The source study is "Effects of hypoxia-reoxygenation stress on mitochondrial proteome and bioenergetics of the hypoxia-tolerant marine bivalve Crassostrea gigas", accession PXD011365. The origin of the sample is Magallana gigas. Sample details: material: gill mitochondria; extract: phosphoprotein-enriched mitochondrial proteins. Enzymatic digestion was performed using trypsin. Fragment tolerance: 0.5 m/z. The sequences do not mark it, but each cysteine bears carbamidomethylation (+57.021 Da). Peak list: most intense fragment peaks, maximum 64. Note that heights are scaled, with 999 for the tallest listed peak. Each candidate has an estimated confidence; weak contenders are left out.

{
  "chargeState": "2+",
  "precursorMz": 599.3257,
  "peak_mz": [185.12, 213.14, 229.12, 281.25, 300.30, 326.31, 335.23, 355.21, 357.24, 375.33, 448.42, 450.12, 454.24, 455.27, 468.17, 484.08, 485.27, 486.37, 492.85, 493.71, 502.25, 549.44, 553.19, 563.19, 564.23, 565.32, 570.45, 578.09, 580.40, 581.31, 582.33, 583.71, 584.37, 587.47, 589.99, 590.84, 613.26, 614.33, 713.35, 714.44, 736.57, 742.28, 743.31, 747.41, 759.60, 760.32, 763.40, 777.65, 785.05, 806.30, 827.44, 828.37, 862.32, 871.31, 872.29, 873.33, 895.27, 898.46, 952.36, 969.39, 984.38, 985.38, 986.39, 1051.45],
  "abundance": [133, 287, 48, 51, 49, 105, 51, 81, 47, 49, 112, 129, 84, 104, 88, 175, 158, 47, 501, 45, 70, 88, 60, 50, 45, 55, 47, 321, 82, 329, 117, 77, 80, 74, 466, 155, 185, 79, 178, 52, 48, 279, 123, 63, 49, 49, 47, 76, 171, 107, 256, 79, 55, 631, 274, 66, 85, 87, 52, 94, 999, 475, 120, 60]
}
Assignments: 375.33 y3, 713.35 y6, 827.44 y7, 898.46 y8, 450.12 y8²⁺, 969.39 y9, 300.30 b3, 1051.45 b10, 468.17 b5-NH3, 580.40 b6-H2O, 581.31 b6-NH3, 806.30 b8-NH3, 589.99 p-H2O²⁺, 582.33 b6-NH3 13C, 714.44 y6 13C, 828.37 y7 13C
Possible sequences:
1) LDAANLPQEVK	near certain
Modified residues: none
Formula: C52H88N14O18
Matched intensity: 24%
Bonds covered: 6 of 10
Source protein: Uncharacterized protein (CGI_10018270, K1RF50)